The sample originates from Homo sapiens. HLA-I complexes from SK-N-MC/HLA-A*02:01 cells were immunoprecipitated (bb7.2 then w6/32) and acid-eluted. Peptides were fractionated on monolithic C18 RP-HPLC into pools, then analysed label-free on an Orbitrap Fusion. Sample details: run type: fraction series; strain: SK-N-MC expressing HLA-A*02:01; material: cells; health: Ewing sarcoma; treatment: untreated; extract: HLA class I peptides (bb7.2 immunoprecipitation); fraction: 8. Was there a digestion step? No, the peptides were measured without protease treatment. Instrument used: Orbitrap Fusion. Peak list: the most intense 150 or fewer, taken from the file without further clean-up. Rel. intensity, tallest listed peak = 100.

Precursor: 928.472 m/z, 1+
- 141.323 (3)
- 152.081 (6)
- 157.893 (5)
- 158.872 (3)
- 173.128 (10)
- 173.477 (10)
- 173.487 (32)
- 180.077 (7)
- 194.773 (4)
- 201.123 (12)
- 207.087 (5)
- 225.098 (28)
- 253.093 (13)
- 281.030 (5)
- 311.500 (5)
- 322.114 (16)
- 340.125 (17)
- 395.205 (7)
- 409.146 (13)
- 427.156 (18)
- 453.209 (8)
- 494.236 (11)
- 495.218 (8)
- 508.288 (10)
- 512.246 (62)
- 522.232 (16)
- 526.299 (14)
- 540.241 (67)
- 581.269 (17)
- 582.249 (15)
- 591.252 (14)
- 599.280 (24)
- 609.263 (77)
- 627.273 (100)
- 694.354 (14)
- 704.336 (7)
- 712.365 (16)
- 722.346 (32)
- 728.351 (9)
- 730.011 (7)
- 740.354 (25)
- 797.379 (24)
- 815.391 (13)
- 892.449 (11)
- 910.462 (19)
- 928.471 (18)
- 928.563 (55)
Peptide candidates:
#1 SLSDHSLGI - almost certain
Cleavages seen: 6 of 8
Source protein: DNA-binding protein inhibitor ID-2 (ID2, Q02363)
Residues: 14-22
Measured neutral mass: 927.465 Da
Fragment ions: b6 (627.273), b6-H2O (609.263), b5 (540.241), a5 (512.246), b7-H2O (722.346), internal HS (225.098), b7 (740.354), a6 (599.280), b8 (797.379), precursor-H2O (910.462), precursor (928.471), internal SDHS (427.156), internal SDH (340.125), internal SDH-H2O (322.114), a7 (712.365), b5-H2O (522.232), y5 (526.299), internal DH (253.093), b2 (201.123), a2 (173.128), y5-H2O (508.288), y7 (728.351), internal LSDH (453.209), internal HSLG (395.205), internal HS-H2O (207.087)